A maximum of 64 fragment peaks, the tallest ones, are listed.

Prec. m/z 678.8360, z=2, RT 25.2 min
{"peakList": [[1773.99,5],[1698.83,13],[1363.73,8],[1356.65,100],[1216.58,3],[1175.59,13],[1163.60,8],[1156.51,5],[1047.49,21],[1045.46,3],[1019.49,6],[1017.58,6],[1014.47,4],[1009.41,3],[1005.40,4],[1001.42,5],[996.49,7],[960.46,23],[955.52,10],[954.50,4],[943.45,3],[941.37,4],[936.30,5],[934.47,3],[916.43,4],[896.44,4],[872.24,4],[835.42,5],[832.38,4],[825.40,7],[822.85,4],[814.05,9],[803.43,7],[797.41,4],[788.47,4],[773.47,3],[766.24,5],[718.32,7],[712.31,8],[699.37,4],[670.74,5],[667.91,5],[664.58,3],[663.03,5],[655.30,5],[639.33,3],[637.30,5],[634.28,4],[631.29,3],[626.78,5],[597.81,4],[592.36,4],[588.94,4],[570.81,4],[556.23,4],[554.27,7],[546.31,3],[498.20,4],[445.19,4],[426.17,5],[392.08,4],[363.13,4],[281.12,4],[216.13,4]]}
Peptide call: RWYPDLESKY (90%)
Mods: none | Molecular formula: C64H89N15O18 | Monoisotopic mass: 1355.6510 Da | Explained intensity: 40% | Source protein: Zinc finger protein 780B (ZNF780B, Q9Y6R6) | Protein's organism: Homo sapiens | Observed mass: 1355.657 Da | Order not fixed by the main ion series: R1-W2, Y3-D5, L6-E7
Fragment ions: 639.33 is y5 | 718.32 is b5 | 943.45 is b7-NH3 | 960.46 is b7 | 1014.47 is y8 | 1019.49 is a8 | 1047.49 is b8 | 1175.59 is b9 | 1356.65 is parent
Another precursor seems to contribute: TEHSTVGLAQQW (2+), giving 556.23 is b5 | 655.30 is b6 | 825.40 is b8 | 896.44 is b9

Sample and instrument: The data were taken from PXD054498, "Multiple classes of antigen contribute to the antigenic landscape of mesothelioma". The sample is from Homo sapiens. Sample conditions: material: pleural effusion cells; clinical group: epithelioid malignant pleural mesothelioma; extract: HLA class I peptides (W6/32 immunoprecipitation). The peptides were not produced by a protease digestion step. Spectrometer: Bruker Daltonics timsTOF series.